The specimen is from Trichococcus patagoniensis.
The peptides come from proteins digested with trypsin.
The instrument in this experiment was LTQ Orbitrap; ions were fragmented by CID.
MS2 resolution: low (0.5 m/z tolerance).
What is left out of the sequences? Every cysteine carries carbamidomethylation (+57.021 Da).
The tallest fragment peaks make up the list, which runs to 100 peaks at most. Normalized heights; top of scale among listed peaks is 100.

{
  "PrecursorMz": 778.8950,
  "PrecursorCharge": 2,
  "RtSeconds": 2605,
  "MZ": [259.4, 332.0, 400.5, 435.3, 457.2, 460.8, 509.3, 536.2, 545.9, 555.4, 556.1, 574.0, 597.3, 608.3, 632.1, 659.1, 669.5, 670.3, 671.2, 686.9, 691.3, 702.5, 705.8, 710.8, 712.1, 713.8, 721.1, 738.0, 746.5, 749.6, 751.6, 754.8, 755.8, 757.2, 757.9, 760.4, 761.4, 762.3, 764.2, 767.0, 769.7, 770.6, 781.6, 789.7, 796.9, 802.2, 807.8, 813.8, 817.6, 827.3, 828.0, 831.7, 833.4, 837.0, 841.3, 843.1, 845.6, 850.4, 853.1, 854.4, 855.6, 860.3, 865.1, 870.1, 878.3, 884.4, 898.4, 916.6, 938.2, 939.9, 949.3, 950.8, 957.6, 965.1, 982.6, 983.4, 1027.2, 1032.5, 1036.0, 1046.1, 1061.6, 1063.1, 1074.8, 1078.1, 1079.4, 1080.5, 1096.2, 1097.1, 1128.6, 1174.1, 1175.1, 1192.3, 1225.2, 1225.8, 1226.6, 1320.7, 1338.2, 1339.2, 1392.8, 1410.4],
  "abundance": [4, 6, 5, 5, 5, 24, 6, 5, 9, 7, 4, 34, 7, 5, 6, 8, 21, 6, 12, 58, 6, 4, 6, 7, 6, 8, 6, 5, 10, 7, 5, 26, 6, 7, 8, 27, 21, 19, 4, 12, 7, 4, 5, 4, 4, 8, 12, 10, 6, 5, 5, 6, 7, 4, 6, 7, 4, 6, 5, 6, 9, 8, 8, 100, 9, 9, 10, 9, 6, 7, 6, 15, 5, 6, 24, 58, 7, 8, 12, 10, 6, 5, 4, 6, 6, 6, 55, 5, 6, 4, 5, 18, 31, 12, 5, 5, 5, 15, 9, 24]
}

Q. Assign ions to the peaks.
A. 332.0 b3; 460.8 b4; 545.9 a5; 556.1 b5-H2O; 574.0 b5; 659.1 a6; 669.5 y11++; 686.9 b6; 738.0 y6-NH3; 802.2 b7; 853.1 y7-NH3; 870.1 y7; 949.3 b8; 965.1 y8-H2O; 983.4 y8; 1046.1 b9-NH3; 1063.1 b9; 1096.2 y9; 1097.1 y9 isotope; 1192.3 b10; 1225.2 y10; 1339.2 b11; 1410.4 b12

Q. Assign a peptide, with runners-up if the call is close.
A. FALELIDM[+15.9949]NEFAK [0.99]

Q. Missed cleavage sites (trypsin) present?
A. It has none.

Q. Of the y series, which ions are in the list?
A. y7, y8, y9, y10 and y11.

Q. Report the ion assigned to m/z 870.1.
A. The peak at m/z 870.1 is y7: the last 7 residues (DMNEFAK), charge 1+.